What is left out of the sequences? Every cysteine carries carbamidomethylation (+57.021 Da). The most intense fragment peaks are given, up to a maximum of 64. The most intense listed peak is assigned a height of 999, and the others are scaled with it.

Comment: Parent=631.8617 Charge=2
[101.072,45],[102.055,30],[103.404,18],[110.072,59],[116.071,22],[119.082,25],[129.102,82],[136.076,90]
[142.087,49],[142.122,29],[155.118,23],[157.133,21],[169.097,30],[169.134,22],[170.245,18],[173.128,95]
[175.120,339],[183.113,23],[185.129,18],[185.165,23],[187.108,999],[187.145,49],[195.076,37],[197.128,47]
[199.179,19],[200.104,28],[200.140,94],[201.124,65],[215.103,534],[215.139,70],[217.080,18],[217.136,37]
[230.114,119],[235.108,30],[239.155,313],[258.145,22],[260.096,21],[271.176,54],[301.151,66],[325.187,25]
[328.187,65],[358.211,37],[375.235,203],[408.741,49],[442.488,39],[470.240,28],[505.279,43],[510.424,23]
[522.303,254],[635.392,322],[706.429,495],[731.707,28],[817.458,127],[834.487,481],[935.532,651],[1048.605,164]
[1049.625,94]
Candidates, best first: {"DVLTQALFSLR": 0.70, "DVLTQAIFSLR": 0.25}
Neutral mass: 1261.709 Da
Fragment annotation for the first candidate: 101.072 imm. Q | 157.133 int AL-28 | 173.128 int SL-28 | 175.120 y1 | 183.113 int SL-18 | 185.129 int AL | 187.108 a2 | 187.145 int LT-28 | 197.128 int LT-18 | 200.104 int QA | 201.124 int SL | 215.103 b2 | 215.139 int LT | 230.114 int TQ | 235.108 int FS | 271.176 y2-17 | 301.151 int TQA | 328.187 b3 | 358.211 y3-17 | 375.235 y3 | 408.741 y7-18^2 | 505.279 y4-17 | 522.303 y4 | 635.392 y5 | 706.429 y6 | 817.458 y7-17 | 834.487 y7 | 935.532 y8 | 1048.605 y9

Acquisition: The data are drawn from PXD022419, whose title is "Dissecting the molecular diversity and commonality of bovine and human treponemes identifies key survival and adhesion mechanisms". The proteins had been digested by trypsin. Measurements were performed with Q Exactive as the instrument.